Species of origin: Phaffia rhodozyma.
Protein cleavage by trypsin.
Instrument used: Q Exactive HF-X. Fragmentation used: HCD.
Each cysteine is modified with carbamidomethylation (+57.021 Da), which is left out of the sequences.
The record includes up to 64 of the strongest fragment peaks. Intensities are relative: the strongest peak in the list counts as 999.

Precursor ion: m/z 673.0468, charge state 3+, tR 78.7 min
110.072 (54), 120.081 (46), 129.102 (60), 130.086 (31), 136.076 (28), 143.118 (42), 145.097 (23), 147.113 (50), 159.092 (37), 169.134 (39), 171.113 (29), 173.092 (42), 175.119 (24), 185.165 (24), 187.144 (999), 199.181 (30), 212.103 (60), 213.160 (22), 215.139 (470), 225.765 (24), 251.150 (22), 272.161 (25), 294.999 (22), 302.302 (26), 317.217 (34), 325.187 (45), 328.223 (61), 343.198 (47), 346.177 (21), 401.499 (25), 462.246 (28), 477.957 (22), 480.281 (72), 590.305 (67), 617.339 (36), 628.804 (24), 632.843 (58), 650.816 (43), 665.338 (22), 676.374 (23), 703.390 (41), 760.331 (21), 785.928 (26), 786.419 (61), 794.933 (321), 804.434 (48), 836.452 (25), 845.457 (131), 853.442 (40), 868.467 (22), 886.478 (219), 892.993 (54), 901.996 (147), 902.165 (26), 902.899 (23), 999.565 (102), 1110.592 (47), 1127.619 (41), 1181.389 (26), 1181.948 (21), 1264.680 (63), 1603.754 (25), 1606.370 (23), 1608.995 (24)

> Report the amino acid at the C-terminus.
K (lysine).

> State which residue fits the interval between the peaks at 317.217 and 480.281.
That is a gap of 163.064, so it matches tyrosine (Y) (residue mass 163.063).

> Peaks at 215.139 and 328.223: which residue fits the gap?
For a gap of 113.084, the match is leucine or isoleucine (L/I), with residue mass 113.084.

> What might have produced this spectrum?
TLLTPNLHQLPTAHYGLK
Chance of being right: 99%

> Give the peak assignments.
110.072 (H immonium), 129.102 (y1-H2O), 130.086 (y1-NH3), 136.076 (Y immonium), 143.118 (internal GL-CO), 145.097 (internal TA-CO), 147.113 (y1), 171.113 (internal GL), 173.092 (internal TA), 187.144 (a2), 212.103 (internal PN), 215.139 (b2), 251.150 (internal LH), 317.217 (y3), 325.187 (internal PNL), 328.223 (b3), 462.246 (internal PNLH), 480.281 (y4), 590.305 (internal PNLHQ), 617.339 (y5), 632.843 (y11^2+), 703.390 (internal PNLHQL), 785.928 (y14-H2O^2+), 786.419 (y14-NH3^2+), 794.933 (y14^2+), 836.452 (y15-H2O^2+), 845.457 (y15^2+), 868.467 (y8-H2O), 886.478 (y8), 892.993 (y16-H2O^2+), 901.996 (y16^2+), 999.565 (y9), 1110.592 (y10-NH3), 1127.619 (y10), 1264.680 (y11)

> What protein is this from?
Lysine--tRNA ligase (A0A0F7SKV8), residues 201 to 218.

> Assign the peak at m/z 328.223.
m/z 328.223 is b3: the first 3 residues (TLL), charge 1+.

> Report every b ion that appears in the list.
b2 and b3.